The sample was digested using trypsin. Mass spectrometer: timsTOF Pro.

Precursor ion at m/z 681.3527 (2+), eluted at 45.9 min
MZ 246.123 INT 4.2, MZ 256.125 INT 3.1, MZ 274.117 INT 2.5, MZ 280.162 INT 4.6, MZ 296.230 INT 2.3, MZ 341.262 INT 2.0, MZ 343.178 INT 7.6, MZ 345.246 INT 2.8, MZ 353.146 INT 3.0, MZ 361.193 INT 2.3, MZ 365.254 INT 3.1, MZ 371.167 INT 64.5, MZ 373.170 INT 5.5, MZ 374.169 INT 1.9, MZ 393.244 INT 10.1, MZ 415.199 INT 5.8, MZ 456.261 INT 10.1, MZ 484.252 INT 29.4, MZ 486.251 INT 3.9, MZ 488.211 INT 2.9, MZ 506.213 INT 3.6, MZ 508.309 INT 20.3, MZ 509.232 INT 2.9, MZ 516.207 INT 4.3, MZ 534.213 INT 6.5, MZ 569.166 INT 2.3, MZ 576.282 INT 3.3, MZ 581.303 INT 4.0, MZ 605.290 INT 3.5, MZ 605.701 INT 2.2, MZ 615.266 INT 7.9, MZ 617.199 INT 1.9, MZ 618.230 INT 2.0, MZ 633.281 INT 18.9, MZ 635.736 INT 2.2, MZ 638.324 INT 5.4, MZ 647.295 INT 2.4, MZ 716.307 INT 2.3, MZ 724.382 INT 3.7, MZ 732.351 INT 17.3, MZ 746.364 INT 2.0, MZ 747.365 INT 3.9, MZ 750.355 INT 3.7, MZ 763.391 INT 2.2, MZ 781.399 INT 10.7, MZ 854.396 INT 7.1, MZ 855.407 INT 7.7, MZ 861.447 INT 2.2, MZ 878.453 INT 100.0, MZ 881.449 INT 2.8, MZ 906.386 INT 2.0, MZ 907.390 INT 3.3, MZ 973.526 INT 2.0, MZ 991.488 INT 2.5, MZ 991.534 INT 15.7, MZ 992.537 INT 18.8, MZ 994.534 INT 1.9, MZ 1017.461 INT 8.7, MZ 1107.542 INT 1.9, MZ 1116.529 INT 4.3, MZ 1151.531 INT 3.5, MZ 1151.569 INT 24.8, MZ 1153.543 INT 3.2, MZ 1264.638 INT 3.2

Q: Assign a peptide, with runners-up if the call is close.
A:
1. PIC(+57.02)LPGTDYVVK, probability 99%

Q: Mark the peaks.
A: y8 = 878.453, b3 = 371.167, b4 = 484.252, y10 = 1151.569, y4 = 508.309, int PGTDYV = 633.281, y9 iso1 = 992.537, y9 = 991.534, y7 = 781.399, a4 = 456.261, b9 = 1017.461, a3 = 343.178, b8 = 854.396, int PGTDY = 534.213, b6 = 638.324, b10 = 1116.529, int IC(+57.02)-CO = 246.123, b5 = 581.303, y6 = 724.382, y10++ = 576.282, y11 = 1264.638, int PGT = 256.125, y3 = 345.246, int IC(+57.02) = 274.117, y7-H2O = 763.391, y9-H2O = 973.526

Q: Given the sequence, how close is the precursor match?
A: The error is -11.2 ppm, given a calculated m/z of 681.3603.

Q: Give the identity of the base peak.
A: The annotation at m/z 878.453 is y8, which stands for the last 8 residues (PGTDYVVK), charge 1+.

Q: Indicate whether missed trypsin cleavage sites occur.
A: No.

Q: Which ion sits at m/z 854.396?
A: The peak at m/z 854.396 comes from b8, that is, the first 8 residues (PICLPGTD), charge 1+.